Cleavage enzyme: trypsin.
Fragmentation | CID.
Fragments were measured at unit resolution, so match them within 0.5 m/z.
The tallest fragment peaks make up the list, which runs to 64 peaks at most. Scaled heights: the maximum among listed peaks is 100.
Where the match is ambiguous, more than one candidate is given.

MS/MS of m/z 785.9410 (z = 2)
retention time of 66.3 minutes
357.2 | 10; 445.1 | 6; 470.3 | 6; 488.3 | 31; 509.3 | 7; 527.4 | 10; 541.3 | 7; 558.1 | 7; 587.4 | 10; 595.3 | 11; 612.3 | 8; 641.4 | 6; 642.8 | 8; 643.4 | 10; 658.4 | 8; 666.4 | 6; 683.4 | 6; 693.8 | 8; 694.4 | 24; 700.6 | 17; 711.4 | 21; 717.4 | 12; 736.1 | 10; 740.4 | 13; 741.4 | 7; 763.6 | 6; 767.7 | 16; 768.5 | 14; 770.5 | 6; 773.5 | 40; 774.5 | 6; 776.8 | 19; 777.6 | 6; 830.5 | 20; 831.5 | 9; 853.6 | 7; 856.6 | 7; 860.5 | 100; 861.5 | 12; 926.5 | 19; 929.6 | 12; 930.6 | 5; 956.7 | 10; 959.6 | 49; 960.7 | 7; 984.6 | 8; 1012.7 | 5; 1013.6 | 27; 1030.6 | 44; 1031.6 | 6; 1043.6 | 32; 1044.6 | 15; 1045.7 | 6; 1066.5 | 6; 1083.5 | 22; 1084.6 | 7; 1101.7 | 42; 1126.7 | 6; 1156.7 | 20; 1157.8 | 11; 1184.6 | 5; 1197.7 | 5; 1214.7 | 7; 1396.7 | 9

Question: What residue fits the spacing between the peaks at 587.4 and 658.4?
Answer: The step is 71.0; alanine (A) has residue mass 71.0 and matches it.

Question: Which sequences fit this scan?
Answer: LNEIAAVSDAVTVIR
Probability: 0.99

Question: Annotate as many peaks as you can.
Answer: 860.5 y8; 959.6 y9; 1030.6 y10; 1101.7 y11; 773.5 y7; 488.3 y4; 1013.6 y10-NH3; 694.4 b7-NH3; 1083.5 b11; 711.4 b7; 1156.7 a12; 776.8 precursor-H2O 2+; 861.5 y8 iso1; 595.3 b6-NH3; 357.2 b3; 587.4 y5; 1396.7 b14; 612.3 b6; 658.4 y6; 984.6 b10; 1214.7 y12; 960.7 y9 iso1; 541.3 b5; 1031.6 y10 iso1; 641.4 y6-NH3; 683.4 a7; 774.5 y7 iso1; 1066.5 b11-NH3; 1197.7 y12-NH3; 1184.6 b12; 1012.7 y10-H2O

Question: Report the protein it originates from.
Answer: Putative multiple sugar transport system ATP-binding protein (SAMN02745229_01099, A0A1M5WP58, Butyrivibrio fibrisolvens), residues 205 to 219.

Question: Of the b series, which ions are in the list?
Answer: b3, b5, b6, b7, b10, b11, b12 and b14.